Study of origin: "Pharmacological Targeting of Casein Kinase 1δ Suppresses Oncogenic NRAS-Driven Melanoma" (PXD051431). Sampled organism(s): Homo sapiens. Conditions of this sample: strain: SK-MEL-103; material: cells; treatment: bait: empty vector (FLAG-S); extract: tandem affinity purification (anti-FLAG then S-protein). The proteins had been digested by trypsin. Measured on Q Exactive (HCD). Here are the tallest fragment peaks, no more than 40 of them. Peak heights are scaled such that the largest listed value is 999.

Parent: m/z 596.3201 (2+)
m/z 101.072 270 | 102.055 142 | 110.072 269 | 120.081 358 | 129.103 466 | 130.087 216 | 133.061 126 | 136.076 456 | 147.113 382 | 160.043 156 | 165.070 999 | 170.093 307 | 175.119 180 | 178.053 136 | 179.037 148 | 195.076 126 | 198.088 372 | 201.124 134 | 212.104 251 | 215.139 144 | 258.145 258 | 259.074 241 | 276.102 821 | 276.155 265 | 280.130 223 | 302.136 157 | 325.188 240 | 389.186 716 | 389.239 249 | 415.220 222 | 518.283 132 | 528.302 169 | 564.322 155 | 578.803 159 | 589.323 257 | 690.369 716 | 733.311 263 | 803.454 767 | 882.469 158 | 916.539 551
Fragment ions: 101.07 = immonium Q | 102.06 = immonium E | 129.10 = y_1-H2O | 130.09 = y_1-NH3 | 147.11 = y_1 | 212.10 = b_2-CH4SO | 215.14 = int(LT) | 258.15 = y_2-H2O | 259.07 = b_2-NH3 | 276.10 = b_2 | 276.16 = y_2 | 302.14 = int(TAE) | 325.19 = b_3-CH4SO | 389.19 = b_3 | 389.24 = y_3 | 415.22 = int(LTAE) | 518.28 = y_4 | 564.32 = precursor-CH4SO++ | 589.32 = y_5 | 690.37 = y_6 | 803.45 = y_7 | 916.54 = y_8
Sequence: M(ox)QLLTAEIEK
Estimated probability: 99%
Modifications: oxidation on M1
Molecular formula: C51H90N12O18S
Mass error: +3.3 ppm
Backbone bonds with an ion: 8 of 9
From protein: KH domain-containing, RNA-binding, signal transduction-associated protein 1 (KHDRBS1, Q07666)
Protein positions: 122-131
Observed mass: 1190.626 Da
Cleavage: one end was not made by the enzyme